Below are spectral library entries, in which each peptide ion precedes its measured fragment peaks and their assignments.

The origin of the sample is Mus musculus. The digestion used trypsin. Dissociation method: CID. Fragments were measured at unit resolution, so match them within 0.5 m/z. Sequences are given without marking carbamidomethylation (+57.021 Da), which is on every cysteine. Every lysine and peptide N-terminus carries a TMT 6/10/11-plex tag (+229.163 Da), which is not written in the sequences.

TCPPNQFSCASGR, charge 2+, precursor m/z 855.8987
287.3 [3]
303.1 [4] (a1)
313.1 [1]
319.1 [2]
331.2 [12] (b1)
390.1 [2] (y4)
400.1 [3]
419.1 [3]
445.2 [2]
447.1 [4]
463.2 [14] (a2)
464.3 [3]
473.1 [5] (b2-H2O)
491.2 [43] (b2)
492.1 [3] (b2 isotope)
537.8 [6]
550.1 [3] (y5)
562.2 [2]
588.2 [3] (b3)
610.8 [16] (y11++)
620.0 [2]
637.2 [8] (y6)
690.7 [5] (y12++)
784.2 [6] (y7)
799.1 [6] (b5)
801.4 [1]
810.3 [16]
824.8 [2]
831.9 [3]
833.7 [10]
834.6 [4]
838.0 [8]
840.7 [5]
847.0 [68] (prec-H2O++)
912.2 [4] (y8)
927.4 [12] (b6)
1009.2 [1]
1026.1 [2] (y9)
1074.3 [10] (b7)
1123.3 [12] (y10)
1124.2 [3] (y10 isotope)
1161.3 [6] (b8)
1202.2 [2]
1203.2 [5]
1220.5 [100] (y11)
1321.3 [4] (b9)
1363.2 [2]
1380.2 [22] (y12)
1381.3 [10] (y12 isotope)
1392.3 [5] (b10)
1479.4 [3] (b11)
1481.4 [8]
1482.3 [2]
1517.4 [2]
1520.3 [1]
1536.4 [4] (b12)
1537.4 [2] (b12 isotope)
1538.3 [2]
1552.4 [6]
1553.3 [10]
1554.3 [12]
1555.4 [9]
1556.4 [8]
1557.4 [2]
Estimated probability: 99%

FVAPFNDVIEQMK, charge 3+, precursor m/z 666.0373
258.3 [2]
371.1 [4]
376.2 [64] (y1)
377.3 [11] (y1 isotope)
382.8 [4]
418.6 [2]
430.9 [3]
439.2 [5] (y5++)
475.2 [2]
476.2 [4] (b2)
489.2 [3]
496.1 [2]
507.2 [27] (y2)
508.2 [7] (y2 isotope)
510.8 [7] (b7++)
513.1 [2]
529.2 [2]
546.1 [4] (y7++)
547.3 [8] (b3)
548.3 [3] (b3 isotope)
560.2 [18] (b8++)
560.8 [22]
607.9 [8]
616.9 [67] (b9++)
618.0 [6]
622.0 [3]
623.8 [2]
635.2 [16] (y3)
636.3 [6] (y3 isotope)
638.2 [4]
641.7 [2]
644.1 [2]
645.4 [3]
648.1 [3]
649.0 [5]
650.4 [2]
652.2 [5]
653.2 [2]
654.4 [7]
655.6 [2]
657.3 [8]
659.9 [3]
681.6 [26] (b10++)
690.0 [3]
723.5 [2]
724.3 [3]
745.3 [23] (b11++)
746.1 [10]
747.2 [4]
764.2 [15] (y4)
765.2 [7] (y4 isotope)
811.2 [100] (b12++)
815.1 [2]
836.4 [3]
877.3 [7] (y5)
878.3 [2] (y5 isotope)
943.2 [2]
944.3 [2]
1020.3 [3] (b7)
1021.2 [2] (b7 isotope)
1119.4 [9] (b8)
1120.5 [9]
1232.5 [4] (b9)
1233.5 [6]
Estimated probability: 99%

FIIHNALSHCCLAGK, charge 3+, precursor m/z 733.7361
230.1 [10]
301.2 [11]
376.2 [18] (y1)
402.2 [7]
433.2 [10] (y2)
463.4 [9] (b6++)
487.3 [5]
489.2 [13]
504.2 [46] (y3)
505.3 [7] (y3 isotope)
537.8 [6] (y7++)
560.1 [7]
570.2 [8]
588.2 [36]
603.2 [28] (b3)
604.1 [9] (b3 isotope)
617.4 [7] (y4)
619.8 [15]
622.9 [5] (b9-H2O++)
638.1 [5]
656.3 [6]
664.0 [4]
680.5 [100]
698.4 [7]
701.9 [6]
704.2 [5]
706.7 [5]
707.8 [8]
712.0 [25] (b10++)
716.2 [30]
717.5 [9]
721.9 [7]
725.0 [70]
727.9 [11] (prec-H2O+++)
751.3 [24]
777.2 [8] (y5)
834.6 [7]
848.5 [5] (b12++)
849.3 [4]
864.2 [28]
865.3 [9]
879.3 [35]
880.5 [8]
884.1 [7] (b13++)
901.3 [8]
937.2 [5] (y6)
963.4 [34]
964.5 [5]
978.3 [8]
988.4 [6]
1022.1 [6]
1065.4 [14]
1066.5 [5]
1091.4 [13]
1092.2 [4]
1166.4 [16]
1167.5 [4]
1237.7 [12]
1308.5 [10]
1309.5 [18]
1310.5 [15]
1311.5 [18]
1312.5 [11]
1313.4 [5]
Estimated probability: 99%

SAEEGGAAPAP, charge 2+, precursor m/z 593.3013
169.1 [2] (y2-H2O)
187.1 [1] (y2)
240.3 [1]
284.2 [41] (y3)
285.2 [2]
355.2 [11] (y4)
416.2 [2]
451.7 [11]
452.4 [1]
500.3 [14] (b3-NH3)
535.8 [77]
540.2 [1]
558.0 [1]
571.8 [2]
576.0 [1]
584.4 [6] (prec-H2O++)
831.2 [13] (b7)
832.3 [2] (b7 isotope)
884.4 [1] (b8-H2O)
902.4 [100] (b8)
1070.4 [29] (b10)
1071.5 [4] (b10 isotope)
Estimated probability: 99%